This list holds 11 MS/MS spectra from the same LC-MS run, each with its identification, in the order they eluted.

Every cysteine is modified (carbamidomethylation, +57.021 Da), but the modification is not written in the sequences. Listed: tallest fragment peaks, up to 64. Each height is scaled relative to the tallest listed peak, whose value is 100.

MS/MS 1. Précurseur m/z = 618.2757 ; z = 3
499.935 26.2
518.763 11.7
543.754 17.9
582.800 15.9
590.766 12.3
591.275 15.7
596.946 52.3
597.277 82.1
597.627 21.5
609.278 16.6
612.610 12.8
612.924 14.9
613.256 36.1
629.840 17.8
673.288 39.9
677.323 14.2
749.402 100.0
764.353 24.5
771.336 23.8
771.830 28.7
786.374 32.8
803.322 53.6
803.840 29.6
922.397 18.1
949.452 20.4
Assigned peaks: y9++ 590.77; b6+ 673.29; b7+ 786.37; b8+ 949.45; b9++ 543.75; b13++ 803.32; prec-CH4SO+++ 596.95; prec-NH3+++ 612.61; prec-CH4SO+++ M+1 597.28
Suggested sequence: TREGNDLYHEM[Oxidation]QDTK (confidence 90%)
Chemical formula: C75H117N23O30S | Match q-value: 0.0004 | Organism: Myxococcus xanthus | Residues the ladder does not order: T1-D6, E10-D13, T14-K15

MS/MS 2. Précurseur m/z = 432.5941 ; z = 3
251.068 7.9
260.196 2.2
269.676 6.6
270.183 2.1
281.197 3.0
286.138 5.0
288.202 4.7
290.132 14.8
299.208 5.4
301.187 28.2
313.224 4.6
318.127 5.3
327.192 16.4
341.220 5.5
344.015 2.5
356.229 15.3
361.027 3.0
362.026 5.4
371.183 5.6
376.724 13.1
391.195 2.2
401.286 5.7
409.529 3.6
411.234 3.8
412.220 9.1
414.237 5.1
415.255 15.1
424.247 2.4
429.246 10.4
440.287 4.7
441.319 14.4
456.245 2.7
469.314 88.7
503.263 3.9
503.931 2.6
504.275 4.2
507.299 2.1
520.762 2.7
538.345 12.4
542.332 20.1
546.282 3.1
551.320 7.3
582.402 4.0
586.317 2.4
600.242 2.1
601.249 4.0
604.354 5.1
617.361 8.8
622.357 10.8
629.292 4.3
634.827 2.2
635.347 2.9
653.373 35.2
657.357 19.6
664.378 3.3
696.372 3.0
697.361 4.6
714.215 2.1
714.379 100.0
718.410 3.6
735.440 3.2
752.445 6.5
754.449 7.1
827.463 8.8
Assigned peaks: y3+ 301.19; y4+ 429.25; y5+ 542.33; y6+ 657.36; y7+ 714.38; y8+ 827.46; y8++ 414.24; b3+ 299.21; b4+ 356.23; b5+ 469.31; b6+ 582.40; b8+ 754.45; y4-H2O+ 411.23; y4-NH3+ 412.22; y7-H2O+ 696.37; b3-H2O+ 281.20; a5+ 441.32; internal-VGI 270.18; internal-LGD 286.14; internal-AVGI 341.22
Suggested sequence: KAVGILGDLQGPK (confidence 99%)
Chemical formula: C58H102N16O17 | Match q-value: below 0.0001 | Organism: Myxococcus xanthus | Residues the ladder does not order: K1-V3, G11-K13

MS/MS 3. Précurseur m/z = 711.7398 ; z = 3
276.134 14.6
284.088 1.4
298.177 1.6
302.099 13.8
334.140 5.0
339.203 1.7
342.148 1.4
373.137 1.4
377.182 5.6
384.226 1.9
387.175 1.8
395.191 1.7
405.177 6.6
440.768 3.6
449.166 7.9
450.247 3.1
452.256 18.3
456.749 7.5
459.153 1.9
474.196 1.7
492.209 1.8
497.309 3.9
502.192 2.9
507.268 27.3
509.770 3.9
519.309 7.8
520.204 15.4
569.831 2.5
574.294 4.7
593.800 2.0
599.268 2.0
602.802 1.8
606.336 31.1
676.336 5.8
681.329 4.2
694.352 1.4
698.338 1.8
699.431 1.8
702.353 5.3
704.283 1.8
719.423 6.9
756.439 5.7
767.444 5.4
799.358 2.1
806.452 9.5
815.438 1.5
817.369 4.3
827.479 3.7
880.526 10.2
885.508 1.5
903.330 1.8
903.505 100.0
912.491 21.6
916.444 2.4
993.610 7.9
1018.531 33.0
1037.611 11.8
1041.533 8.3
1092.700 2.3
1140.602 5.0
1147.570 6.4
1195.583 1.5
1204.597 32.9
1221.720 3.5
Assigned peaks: y6+ 574.29; y7+ 702.35; y8+ 815.44; y9+ 912.49; y9++ 456.75; y10+ 1041.53; y11+ 1140.60; b9+ 767.44; b9++ 384.23; b10+ 880.53; b10++ 440.77; b11+ 993.61; b11++ 497.31; b13+ 1221.72; b4-NH3+ 339.20
Suggested sequence: KAVGPATAAILVEPIQGEGGVR (confidence 90%)
Chemical formula: C94H161N27O29 | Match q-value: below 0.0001 | Organism: Myxococcus xanthus | Residues the ladder does not order: K1-A9, G17-R22
Likely also present: AFGEDPSIVGGFAR, charge 2, m/z 711.86; its peaks: b3+ 276.13; b4+ 405.18; y4+ 450.25; y5+ 507.27; b5+ 520.20; y6+ 606.34; y7+ 719.42; y8+ 806.45; b8+ 817.37; y9+ 903.51; b9+ 916.44; y10+ 1018.53; y11+ 1147.57; y12+ 1204.60

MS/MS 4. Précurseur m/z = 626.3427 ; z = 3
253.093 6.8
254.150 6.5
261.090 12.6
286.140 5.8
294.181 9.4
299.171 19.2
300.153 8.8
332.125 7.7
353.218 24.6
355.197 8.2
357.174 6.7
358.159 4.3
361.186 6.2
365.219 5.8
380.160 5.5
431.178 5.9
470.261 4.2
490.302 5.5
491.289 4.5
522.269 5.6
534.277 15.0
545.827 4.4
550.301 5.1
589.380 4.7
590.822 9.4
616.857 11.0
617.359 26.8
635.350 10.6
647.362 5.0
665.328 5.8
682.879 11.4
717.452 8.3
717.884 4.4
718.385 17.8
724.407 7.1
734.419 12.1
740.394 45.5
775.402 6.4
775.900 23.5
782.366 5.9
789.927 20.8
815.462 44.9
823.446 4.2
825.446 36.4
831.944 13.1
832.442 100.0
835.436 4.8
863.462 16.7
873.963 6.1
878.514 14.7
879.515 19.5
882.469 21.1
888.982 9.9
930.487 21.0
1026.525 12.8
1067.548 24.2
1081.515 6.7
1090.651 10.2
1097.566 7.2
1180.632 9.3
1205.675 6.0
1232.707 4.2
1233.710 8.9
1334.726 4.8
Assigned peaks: y4+ 490.30; y7+ 815.46; y8+ 930.49; y9+ 1067.55; y9++ 534.28; y10+ 1180.63; y10++ 590.82; y11++ 647.36; y12++ 682.88; y13++ 740.39; y14++ 789.93; y15++ 825.45; y16++ 882.47; b3+ 299.17; y16-NH3++ 873.96; internal-AVD 286.14; internal-DAL 300.15; internal-AVDA 357.17
Suggested sequence: LNAVDALLHDPEVTTLR (confidence 99%)
Chemical formula: C82H137N23O27 | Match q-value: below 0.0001 | Organism: Myxococcus xanthus | Residues the ladder does not order: P11-V13, T14-R17
Likely also present: MEAVLEDPYILISEKK, charge 3, m/z 626.67; its peaks: b2+ 261.09; b3+ 332.13; y6+ 717.45; y9+ 1090.65; y10+ 1205.68; y11+ 1334.73

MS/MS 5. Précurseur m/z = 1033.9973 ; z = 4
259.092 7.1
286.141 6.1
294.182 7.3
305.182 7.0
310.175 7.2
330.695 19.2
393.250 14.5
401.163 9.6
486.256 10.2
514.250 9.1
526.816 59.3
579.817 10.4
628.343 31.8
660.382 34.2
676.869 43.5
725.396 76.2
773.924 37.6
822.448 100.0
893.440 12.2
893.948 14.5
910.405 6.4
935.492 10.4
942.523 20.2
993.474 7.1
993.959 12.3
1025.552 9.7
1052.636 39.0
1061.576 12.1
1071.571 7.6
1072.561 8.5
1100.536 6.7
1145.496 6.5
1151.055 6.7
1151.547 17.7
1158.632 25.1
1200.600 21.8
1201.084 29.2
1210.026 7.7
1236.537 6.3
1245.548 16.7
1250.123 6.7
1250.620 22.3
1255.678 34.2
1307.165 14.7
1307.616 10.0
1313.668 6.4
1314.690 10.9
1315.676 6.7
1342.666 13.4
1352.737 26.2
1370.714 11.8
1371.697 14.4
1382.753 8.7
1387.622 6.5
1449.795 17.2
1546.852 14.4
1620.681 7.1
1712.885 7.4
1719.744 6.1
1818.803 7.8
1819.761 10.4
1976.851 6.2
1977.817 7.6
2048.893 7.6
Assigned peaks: y10+ 1061.58; y11+ 1158.63; y11++ 579.82; y12+ 1255.68; y12++ 628.34; y13+ 1352.74; y13++ 676.87; y14+ 1449.80; y14++ 725.40; y15+ 1546.85; y15++ 773.92; y16++ 822.45; b3+ 286.14; b4+ 401.16; b5+ 514.25; b14+ 1620.68; b15+ 1719.74; b16+ 1818.80; b21++ 1145.50; b22++ 1210.03; b23++ 1245.55; b23-H2O++ 1236.54; a5+ 486.26; internal-EE 259.09
Suggested sequence: GLDDIEMDDVDMDRVVGLDGEEAPPPPPPPAQGITAFTR (confidence 90%)
Chemical formula: C178H278N46O63S2 | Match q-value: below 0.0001 | Organism: Myxococcus xanthus | Residues the ladder does not order: G1-D3, E6-R14, G17-E21, P30-R39

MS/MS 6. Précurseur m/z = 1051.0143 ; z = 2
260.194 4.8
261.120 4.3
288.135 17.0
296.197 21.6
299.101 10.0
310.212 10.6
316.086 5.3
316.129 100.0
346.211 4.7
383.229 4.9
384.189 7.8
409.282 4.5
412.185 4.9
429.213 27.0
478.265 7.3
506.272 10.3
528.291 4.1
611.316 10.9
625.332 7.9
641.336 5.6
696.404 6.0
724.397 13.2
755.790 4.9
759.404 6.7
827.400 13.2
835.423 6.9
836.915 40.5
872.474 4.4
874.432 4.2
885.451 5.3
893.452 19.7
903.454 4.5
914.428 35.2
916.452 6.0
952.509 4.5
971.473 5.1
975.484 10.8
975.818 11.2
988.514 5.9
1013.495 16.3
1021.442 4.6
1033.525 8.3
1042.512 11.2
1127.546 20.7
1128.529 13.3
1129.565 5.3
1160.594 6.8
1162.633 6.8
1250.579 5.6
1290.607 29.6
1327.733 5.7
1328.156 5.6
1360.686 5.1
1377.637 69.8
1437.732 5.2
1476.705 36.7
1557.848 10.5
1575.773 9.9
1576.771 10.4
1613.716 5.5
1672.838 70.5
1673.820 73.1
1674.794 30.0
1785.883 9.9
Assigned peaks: y2+ 260.19; y4+ 478.27; y5+ 641.34; y7+ 827.40; y8+ 914.43; y9+ 1013.50; y10+ 1127.55; y11+ 1290.61; y12+ 1377.64; y13+ 1476.71; y14+ 1575.77; y15+ 1672.84; y15++ 836.92; y16+ 1785.88; y16++ 893.45; b2+ 316.13; b3+ 429.21; b5+ 625.33; b6+ 724.40; a2+ 288.14; a6+ 696.40; prec-NH3++ 1042.51; internal-PVV 296.20; internal-LPV 310.21; internal-PVVS 383.23; internal-LPVV 409.28; y14+ M+1 1576.77
Suggested sequence: WELPVVSYNVSGEYSMLK (confidence 99%)
Chemical formula: C97H145N21O29S | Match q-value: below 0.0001 | Organism: Myxococcus xanthus | Residues the ladder does not order: W1-E2, G12-E13, S15-M16, L17-K18

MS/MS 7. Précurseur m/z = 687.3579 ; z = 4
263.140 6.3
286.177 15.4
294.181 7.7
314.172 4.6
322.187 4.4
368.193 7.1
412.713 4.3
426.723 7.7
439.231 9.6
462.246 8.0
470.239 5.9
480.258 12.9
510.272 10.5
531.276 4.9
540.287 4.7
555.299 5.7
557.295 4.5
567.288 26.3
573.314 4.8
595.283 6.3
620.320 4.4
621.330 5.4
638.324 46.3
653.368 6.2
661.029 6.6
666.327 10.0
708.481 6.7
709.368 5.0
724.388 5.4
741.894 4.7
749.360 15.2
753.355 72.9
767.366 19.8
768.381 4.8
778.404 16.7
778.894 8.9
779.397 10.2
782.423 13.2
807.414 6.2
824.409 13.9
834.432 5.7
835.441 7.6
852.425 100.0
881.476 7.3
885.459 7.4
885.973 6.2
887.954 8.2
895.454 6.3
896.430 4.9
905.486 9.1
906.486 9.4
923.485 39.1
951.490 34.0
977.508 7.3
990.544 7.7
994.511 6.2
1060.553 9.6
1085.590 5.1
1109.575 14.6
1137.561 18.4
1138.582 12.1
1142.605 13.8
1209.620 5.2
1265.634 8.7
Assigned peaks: y4+ 470.24; y7+ 782.42; y8+ 881.48; y10+ 1085.59; y11+ 1142.61; y12++ 621.33; y15++ 778.40; y17++ 885.46; y19++ 990.54; b4+ 480.26; b5+ 595.28; b6+ 666.33; b7+ 767.37; b9+ 977.51; b4-H2O+ 462.25; b7-H2O+ 749.36; b10-H2O+ 1060.55; b10-NH3++ 531.28
Suggested sequence: THLQDATPLTLGQEVGGFVAQLDHAK (confidence 90%)
Chemical formula: C121H192N34O39 | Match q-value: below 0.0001 | Organism: Myxococcus xanthus | Residues the ladder does not order: T1-Q4, P8-L9, T10-L11, G12-E14, G17-F18, A20-L22, D23-K26
Likely also present: TLAPAAQAAGAWVVDASSAFR, charge 3, m/z 687.36; its peaks: b3+ 286.18; y2+ 322.19; y5+ 567.29; y6+ 638.32; b7+ 653.37; y7+ 753.36; y8+ 852.43; y9+ 951.49; b12+ 1109.58; y12+ 1265.63

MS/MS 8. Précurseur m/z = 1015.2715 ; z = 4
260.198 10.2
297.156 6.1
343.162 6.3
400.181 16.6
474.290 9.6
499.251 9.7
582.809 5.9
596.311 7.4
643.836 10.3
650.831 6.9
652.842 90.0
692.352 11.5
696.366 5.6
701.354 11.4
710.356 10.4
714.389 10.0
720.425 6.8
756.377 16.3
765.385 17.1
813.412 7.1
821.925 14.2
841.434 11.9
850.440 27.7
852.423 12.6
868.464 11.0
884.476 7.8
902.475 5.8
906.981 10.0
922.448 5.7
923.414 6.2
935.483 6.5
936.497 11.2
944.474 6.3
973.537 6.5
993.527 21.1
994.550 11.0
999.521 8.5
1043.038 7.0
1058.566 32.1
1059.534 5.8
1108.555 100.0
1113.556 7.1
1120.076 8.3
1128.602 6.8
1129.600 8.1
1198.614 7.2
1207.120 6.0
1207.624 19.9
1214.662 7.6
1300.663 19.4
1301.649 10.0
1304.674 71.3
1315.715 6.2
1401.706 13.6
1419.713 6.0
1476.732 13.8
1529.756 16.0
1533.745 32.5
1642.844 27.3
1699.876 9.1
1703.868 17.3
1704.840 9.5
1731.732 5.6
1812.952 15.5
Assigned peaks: y2+ 260.20; y4+ 474.29; y6+ 720.43; y8+ 936.50; y9+ 993.53; b9+ 922.45; b12+ 1300.66; b12++ 650.83; b13+ 1401.71; b13++ 701.35; b14+ 1529.76; b14++ 765.39; b15+ 1642.84; b15++ 821.93; b16+ 1699.88; b16++ 850.44; b17+ 1812.95; b17++ 906.98; b18++ 935.48; b19++ 999.52; b20++ 1043.04; b24++ 1207.12; y12-NH3++ 643.84; b13-H2O++ 692.35; b14-H2O++ 756.38; b15-NH3++ 813.41; b16-H2O++ 841.43; b22-H2O++ 1120.08; b24-NH3++ 1198.61; internal-IGGD 343.16
Suggested sequence: SGTLTYEAVHQLTQLGLGQSTAVGIGGDPVNGTDFVDVLK (confidence 90%)
Chemical formula: C178H285N47O61 | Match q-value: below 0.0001 | Organism: Myxococcus xanthus | Residues the ladder does not order: S1-V9, H10-L12, T21-G24, I25-N31, T33-D34, F35-V36, D37-V38, L39-K40

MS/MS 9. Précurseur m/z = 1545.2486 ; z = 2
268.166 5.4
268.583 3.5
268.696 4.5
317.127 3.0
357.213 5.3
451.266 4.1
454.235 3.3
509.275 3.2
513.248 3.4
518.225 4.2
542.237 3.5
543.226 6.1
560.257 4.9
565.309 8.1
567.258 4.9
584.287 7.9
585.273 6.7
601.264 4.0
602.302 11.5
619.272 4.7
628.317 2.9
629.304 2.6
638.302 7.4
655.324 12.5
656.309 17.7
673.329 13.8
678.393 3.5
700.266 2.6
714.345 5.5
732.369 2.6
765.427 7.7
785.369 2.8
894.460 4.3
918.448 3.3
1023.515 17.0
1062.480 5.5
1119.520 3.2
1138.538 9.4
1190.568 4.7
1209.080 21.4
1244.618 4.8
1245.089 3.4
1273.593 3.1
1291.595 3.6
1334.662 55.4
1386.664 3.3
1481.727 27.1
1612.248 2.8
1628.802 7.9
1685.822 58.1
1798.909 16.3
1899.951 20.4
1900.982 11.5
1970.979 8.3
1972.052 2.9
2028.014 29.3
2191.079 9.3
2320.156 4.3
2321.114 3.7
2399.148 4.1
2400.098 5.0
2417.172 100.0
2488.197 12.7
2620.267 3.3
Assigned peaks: y3+ 451.27; y4+ 565.31; y5+ 678.39; y6+ 765.43; y7+ 894.46; y8+ 1023.52; y9+ 1138.54; y11+ 1334.66; y12+ 1481.73; y13+ 1628.80; y14+ 1685.82; y15+ 1798.91; y16+ 1899.95; y17+ 1970.98; y18+ 2028.01; y19+ 2191.08; y20+ 2320.16; y21+ 2417.17; y21++ 1209.08; y22+ 2488.20; y22++ 1244.62; b4+ 357.21; b6+ 602.30; b7+ 673.33; b10+ 1062.48; b11+ 1119.52; b12+ 1190.57; b13+ 1291.60; y21-H2O+ 2399.15; y21-NH3+ 2400.10; b3-H2O+ 268.17; b5-NH3+ 454.24; b6-H2O+ 584.29; b6-NH3+ 585.27; b7-H2O+ 655.32; b7-NH3+ 656.31; b13-H2O+ 1273.59; b14-H2O+ 1386.66; internal-ANM 317.13; internal-PEYGA 518.23; internal-PEYGAT 619.27
Suggested sequence: ATIANMAPEYGATIGFFPVDEESLNYLR (confidence 99%)
Chemical formula: C140H209N33O44S | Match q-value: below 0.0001 | Organism: Myxococcus xanthus | Residues the ladder does not order: A1-A4, N5-M6, P18-V19, Y26-R28

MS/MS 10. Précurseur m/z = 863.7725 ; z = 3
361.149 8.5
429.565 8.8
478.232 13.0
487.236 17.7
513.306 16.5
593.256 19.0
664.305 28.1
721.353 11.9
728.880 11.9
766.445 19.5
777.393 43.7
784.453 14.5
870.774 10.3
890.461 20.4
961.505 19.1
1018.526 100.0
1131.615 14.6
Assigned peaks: y4+ 478.23; y5+ 593.26; y6+ 664.31; y7+ 777.39; y8+ 890.46; y9+ 961.51; y10+ 1018.53; y11+ 1131.62; b5+ 513.31; b8+ 784.45; b8-H2O+ 766.45
Suggested sequence: AITQVGTISANGDETIGAIIADAMEK (confidence 90%)
Chemical formula: C109H185N29O41S | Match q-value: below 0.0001 | Organism: Myxococcus xanthus | Residues the ladder does not order: A1-V5, G6-I8, S9-T15, A23-K26

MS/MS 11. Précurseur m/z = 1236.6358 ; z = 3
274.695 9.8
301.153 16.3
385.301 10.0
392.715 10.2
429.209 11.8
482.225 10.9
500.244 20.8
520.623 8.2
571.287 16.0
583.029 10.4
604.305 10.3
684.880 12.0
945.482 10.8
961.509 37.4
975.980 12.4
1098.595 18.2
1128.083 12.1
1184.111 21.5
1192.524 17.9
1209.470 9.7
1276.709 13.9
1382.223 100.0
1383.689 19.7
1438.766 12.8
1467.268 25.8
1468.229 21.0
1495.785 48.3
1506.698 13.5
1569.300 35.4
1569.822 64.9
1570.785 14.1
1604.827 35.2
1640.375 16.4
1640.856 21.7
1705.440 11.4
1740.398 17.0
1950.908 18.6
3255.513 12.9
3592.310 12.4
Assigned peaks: y6+ 604.31; y9+ 961.51; y24++ 1184.11; y28++ 1382.22; y29++ 1438.77; y30++ 1467.27; y31++ 1495.79; y32++ 1569.30; y33++ 1604.83; y34++ 1640.38; b3+ 301.15; b4+ 429.21; b5+ 500.24; b6+ 571.29; b10+ 945.48
Suggested sequence: TQAQAAFGGLPDAIIACVGGGSNAIGVLHPFIGDASVR (confidence 90%)
Chemical formula: C163H259N47O50S | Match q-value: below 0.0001 | Organism: Myxococcus xanthus | Residues the ladder does not order: T1-A3, P11-I14, I15-H29, P30-I32, G33-R38

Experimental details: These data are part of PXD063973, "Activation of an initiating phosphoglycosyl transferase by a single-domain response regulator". Sample organism: Myxococcus xanthus DK 1622. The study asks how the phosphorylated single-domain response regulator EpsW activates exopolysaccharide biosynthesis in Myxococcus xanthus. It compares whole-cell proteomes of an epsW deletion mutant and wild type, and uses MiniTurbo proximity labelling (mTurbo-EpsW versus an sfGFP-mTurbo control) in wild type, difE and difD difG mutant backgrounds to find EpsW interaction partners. The sample: strain: DK1622 background; material: cells. Digestion: trypsin. Spectra from Orbitrap Exploris 480, fragmentation method HCD.